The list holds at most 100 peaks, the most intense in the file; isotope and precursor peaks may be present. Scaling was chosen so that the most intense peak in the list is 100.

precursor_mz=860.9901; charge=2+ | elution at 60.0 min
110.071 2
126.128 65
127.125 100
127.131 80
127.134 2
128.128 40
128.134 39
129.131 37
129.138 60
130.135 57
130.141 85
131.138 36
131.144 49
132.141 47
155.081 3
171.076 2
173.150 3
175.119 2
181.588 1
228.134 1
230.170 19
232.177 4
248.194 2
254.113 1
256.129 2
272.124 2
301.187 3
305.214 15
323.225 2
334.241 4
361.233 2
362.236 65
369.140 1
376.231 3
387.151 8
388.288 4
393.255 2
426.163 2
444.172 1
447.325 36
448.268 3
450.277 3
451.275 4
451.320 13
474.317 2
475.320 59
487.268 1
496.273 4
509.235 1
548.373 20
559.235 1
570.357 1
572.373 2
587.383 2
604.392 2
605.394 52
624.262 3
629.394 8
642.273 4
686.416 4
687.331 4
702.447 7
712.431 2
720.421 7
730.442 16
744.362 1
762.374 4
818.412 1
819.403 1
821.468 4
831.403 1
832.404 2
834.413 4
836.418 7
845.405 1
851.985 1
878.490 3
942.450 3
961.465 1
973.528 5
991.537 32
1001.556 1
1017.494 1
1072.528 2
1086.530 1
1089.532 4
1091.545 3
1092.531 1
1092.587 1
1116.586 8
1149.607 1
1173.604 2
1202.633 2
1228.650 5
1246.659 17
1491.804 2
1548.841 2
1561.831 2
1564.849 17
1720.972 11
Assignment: [TMTpro]-GLPGTP[Oxidation]GTDGPK[TMTpro]
Chance of being right: 90%
Formula: C63[13C]14H127N15[15N]4O24
Monoisotopic mass: 1719.9652 Da
Precursor error: +0.2 ppm
Bonds covered: 11 of 11
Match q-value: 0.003
Protein: Collagen alpha-1(II) chain (Col2a1, P28481)
Labelled peaks: 126.13 = reporter, 127.13 = reporter, 127.13 = reporter, 127.13 = reporter, 128.13 = reporter, 128.13 = reporter, 129.13 = reporter, 129.14 = reporter, 130.14 = reporter, 130.14 = reporter, 131.14 = reporter, 131.14 = reporter, 132.14 = reporter, 155.08 = int. PG, 171.08 = int. P[Oxidation]G, 254.11 = int. GTP[Oxidation]-H2O, 256.13 = int. PGT, 272.12 = int. GTP[Oxidation], 305.21 = tag ion, 334.24 = a(1), 362.24 = b(1), 387.15 = int. P[Oxidation]GTD, 444.17 = int. P[Oxidation]GTDG, 447.33 = a(2), 451.32 = y(1), 475.32 = b(2), 487.27 = y(7)-H2O 2+, 496.27 = y(7) 2+, 548.37 = y(2), 572.37 = b(3), 587.38 = y(3)-H2O, 605.39 = y(3), 629.39 = b(4), 702.45 = a(5), 712.43 = b(5)-H2O, 720.42 = y(4), 730.44 = b(5), 821.47 = y(5), 851.99 = precursor-H2O 2+, 878.49 = y(6), 973.53 = y(7)-H2O, 991.54 = y(7), 1001.56 = b(8), 1092.59 = y(8), 1116.59 = b(9), 1149.61 = y(9), 1173.60 = b(10), 1228.65 = y(10)-H2O, 1246.66 = y(10), 1720.97 = precursor

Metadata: Species: Mus musculus. The peptides result from digestion with trypsin. The measurements were made on Orbitrap Fusion Lumos.